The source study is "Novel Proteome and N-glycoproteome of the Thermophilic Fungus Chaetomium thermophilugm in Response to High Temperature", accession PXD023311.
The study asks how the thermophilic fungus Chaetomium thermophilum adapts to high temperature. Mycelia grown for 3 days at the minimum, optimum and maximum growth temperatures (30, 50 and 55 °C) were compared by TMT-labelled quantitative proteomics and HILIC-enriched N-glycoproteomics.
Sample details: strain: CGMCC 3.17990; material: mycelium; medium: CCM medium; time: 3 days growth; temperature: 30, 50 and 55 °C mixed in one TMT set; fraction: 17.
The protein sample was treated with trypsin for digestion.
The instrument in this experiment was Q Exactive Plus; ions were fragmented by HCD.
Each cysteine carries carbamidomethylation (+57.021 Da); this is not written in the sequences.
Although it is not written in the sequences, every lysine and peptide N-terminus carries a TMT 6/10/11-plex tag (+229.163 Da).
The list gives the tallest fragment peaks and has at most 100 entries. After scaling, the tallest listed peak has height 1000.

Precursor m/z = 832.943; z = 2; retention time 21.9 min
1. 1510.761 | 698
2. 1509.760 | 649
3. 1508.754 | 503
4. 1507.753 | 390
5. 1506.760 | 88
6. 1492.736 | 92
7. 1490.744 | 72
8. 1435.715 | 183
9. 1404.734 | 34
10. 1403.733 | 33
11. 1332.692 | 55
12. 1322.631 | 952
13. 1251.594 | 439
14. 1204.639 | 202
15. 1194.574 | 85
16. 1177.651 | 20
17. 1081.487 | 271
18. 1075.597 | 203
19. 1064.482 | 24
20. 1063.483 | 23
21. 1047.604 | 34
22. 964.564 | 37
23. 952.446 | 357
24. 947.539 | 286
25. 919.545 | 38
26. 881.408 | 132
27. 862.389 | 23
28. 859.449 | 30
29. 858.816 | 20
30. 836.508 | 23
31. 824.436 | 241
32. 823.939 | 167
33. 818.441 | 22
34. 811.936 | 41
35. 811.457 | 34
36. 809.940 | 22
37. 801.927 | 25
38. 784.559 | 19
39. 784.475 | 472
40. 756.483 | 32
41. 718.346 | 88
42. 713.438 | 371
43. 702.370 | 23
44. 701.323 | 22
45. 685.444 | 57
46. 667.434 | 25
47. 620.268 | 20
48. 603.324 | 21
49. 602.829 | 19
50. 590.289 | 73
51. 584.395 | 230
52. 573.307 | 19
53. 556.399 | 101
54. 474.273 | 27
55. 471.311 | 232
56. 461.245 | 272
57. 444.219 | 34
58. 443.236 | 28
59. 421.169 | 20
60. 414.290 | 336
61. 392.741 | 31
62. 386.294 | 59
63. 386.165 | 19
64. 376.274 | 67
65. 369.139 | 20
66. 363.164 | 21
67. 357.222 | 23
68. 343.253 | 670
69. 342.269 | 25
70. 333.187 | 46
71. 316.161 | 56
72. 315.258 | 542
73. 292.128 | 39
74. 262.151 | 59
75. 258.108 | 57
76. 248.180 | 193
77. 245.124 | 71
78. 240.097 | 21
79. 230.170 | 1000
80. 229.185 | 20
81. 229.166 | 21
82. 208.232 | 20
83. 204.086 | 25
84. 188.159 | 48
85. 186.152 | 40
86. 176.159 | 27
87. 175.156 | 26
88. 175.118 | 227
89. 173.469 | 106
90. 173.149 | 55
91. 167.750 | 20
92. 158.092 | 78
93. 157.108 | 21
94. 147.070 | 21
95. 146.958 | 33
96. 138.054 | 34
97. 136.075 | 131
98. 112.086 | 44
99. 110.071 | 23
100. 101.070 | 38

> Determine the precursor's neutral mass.
1663.871 Da, which is the difference m/z − 1.00728 multiplied by 2.

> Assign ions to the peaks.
{"y1": 175.118, "y2": 262.151, "y3": 333.187, "y4": 461.245, "y5": 590.289, "y6": 718.346, "y7": 881.408, "y8": 952.446, "y9": 1081.487, "y10": 1194.574, "y11": 1251.594, "y12": 1322.631, "b1": 343.253, "b2": 414.290, "b3": 471.311, "b4": 584.395, "b5": 713.438, "b6": 784.475, "b7": 947.539, "b8": 1075.597, "b9": 1204.639, "b10": 1332.692, "b11": 1403.733, "y1-H2O": 157.108, "y1-NH3": 158.092, "y2-NH3": 245.124, "y3-NH3": 316.161, "y4-H2O": 443.236, "y4-NH3": 444.219, "y6-NH3": 701.323, "y9-H2O": 1063.483, "a1": 315.258, "a2": 386.294, "a4": 556.399, "a5": 685.444, "a6": 756.483, "a7": 919.545, "a8": 1047.604, "p-H2O++": 823.939, "p-NH3++": 824.436, "int QE-H2O": 240.097, "int QE": 258.108, "int YQ": 292.128, "int AYQ": 363.164, "int QEQ": 386.165, "int YQE": 421.169, "immonium Q": 101.070, "immonium R-NH3": 112.086, "immonium Y": 136.075, "cleaved tag": 230.170, "y9-H2O iso1": 1064.482, "b11 iso1": 1404.734}

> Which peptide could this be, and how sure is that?
IAGLEAYQEQASR
Assignment confidence: 99%
Close rivals: -

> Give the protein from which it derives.
Putative cell fusion protein (CTHT_0014600, G0S1S1, Chaetomium thermophilum), residues 1069 to 1081.

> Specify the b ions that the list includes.
b1, b2, b3, b4, b5, b6, b7, b8, b9, b10 and b11.

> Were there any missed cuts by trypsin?
Missed sites: 0.

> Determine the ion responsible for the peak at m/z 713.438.
Peak at m/z 713.438, assigned b5: the first 5 residues (IAGLE), charge 1+.